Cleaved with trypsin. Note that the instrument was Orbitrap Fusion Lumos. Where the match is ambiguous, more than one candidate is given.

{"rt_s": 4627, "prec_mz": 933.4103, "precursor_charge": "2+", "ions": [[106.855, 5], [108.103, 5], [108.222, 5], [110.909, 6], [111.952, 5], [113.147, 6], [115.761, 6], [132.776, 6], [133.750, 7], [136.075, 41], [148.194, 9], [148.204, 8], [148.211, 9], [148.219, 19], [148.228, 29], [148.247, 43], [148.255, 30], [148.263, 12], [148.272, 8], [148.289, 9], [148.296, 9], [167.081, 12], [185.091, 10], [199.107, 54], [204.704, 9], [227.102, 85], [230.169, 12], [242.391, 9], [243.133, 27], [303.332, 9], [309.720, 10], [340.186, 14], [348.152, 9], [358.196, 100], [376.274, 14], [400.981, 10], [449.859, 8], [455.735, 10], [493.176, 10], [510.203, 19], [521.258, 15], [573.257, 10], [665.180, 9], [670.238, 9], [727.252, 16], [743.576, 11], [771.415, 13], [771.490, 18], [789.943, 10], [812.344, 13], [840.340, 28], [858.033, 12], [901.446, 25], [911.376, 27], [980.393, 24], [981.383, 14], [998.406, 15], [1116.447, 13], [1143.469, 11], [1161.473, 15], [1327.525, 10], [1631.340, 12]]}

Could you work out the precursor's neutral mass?
1864.806 Da, from (m/z − 1.00728) × 2.

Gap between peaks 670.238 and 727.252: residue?
The gap amounts to 57.014; the matching residue is glycine (G) at residue mass 57.021.

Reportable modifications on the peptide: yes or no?
Yes. To be listed: carbamidomethylation on C6.

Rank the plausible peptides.
NSGNHC(+57.02)GIASYPSYPEI
Estimated probability: 99%

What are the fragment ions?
[(358.196, "y_3 +PEI"), (521.258, "y_4 +Y"), (510.203, "b_5"), (670.238, "b_6 +C(+57.02)"), (727.252, "b_7 +G"), (840.340, "b_8 +I"), (911.376, "b_9 +A"), (998.406, "b_10 +S"), (1161.473, "b_11 +Y"), (243.133, "y_2-H2O"), (340.186, "y_3-H2O"), (493.176, "b_5-NH3"), (980.393, "b_10-H2O"), (981.383, "b_10-NH3"), (1143.469, "b_11-H2O"), (812.344, "a_8"), (348.152, "SYP internal"), (136.075, "imm. Y")]

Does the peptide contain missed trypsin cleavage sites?
Zero.

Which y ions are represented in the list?
y3 and y4.

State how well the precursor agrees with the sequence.
We calculate m/z 933.4098, so the error is +0.6 ppm.